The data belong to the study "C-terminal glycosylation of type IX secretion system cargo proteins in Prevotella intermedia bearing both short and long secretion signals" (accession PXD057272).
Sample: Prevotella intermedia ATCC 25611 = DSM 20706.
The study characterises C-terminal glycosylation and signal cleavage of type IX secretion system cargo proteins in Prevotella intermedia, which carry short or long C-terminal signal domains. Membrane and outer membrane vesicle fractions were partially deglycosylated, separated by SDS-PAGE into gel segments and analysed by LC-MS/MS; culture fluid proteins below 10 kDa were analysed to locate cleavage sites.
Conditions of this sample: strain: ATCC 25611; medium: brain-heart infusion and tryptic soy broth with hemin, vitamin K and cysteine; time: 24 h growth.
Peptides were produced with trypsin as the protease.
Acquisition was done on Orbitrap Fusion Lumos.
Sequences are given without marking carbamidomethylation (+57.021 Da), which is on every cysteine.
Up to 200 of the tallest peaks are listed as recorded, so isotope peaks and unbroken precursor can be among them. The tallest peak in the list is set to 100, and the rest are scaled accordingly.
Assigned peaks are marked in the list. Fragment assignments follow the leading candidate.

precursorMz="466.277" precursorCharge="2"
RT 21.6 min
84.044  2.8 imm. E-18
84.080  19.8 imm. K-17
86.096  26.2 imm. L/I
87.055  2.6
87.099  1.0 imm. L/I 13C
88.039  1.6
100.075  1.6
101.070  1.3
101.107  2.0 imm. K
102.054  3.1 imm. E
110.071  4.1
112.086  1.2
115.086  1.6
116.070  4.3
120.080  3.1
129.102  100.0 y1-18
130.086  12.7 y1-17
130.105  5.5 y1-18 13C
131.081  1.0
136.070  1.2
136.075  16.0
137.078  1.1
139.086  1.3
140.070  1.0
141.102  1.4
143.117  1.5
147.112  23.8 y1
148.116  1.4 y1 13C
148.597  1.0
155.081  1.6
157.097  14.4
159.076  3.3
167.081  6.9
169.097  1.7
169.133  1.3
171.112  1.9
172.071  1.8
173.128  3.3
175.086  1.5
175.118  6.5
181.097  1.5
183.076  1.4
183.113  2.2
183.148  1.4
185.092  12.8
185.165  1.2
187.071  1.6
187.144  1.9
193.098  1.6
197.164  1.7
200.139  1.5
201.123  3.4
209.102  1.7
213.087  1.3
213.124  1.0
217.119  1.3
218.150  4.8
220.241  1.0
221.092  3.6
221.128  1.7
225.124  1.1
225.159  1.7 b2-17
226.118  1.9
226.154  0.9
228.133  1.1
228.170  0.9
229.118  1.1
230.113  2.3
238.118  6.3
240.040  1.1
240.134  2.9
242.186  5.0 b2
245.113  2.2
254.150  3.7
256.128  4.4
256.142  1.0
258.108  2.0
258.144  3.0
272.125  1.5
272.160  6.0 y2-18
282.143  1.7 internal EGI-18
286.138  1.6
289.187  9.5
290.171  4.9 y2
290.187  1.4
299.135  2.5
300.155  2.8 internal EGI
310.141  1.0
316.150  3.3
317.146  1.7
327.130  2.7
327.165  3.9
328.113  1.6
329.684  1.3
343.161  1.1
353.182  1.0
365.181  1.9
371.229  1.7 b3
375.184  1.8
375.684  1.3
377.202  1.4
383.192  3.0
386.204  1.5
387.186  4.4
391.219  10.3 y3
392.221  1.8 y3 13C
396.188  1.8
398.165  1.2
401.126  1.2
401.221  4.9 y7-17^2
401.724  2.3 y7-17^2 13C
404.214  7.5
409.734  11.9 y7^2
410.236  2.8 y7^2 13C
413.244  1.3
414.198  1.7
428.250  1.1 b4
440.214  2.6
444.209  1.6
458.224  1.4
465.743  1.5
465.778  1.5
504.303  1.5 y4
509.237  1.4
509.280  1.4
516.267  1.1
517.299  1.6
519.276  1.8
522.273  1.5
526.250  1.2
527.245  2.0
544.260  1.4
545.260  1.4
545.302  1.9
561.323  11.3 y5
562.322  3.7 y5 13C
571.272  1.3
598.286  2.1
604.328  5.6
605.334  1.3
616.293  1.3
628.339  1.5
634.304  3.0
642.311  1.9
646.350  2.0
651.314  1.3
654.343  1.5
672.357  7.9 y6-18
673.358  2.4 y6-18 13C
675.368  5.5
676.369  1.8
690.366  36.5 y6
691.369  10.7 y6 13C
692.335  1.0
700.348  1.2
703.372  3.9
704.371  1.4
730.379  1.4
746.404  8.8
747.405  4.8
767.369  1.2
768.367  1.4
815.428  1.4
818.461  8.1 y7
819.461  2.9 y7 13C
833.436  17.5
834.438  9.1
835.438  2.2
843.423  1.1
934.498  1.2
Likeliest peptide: LKEGITE[Methyl]K 0.90
PTMs: methylation on E7
Calculated monoisotopic mass: 930.5386 Da
Share of listed intensity explained: 49%
Bond coverage: 7 of 7
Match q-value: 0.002
Precursor neutral mass: 930.539 Da
Order taken from the database: none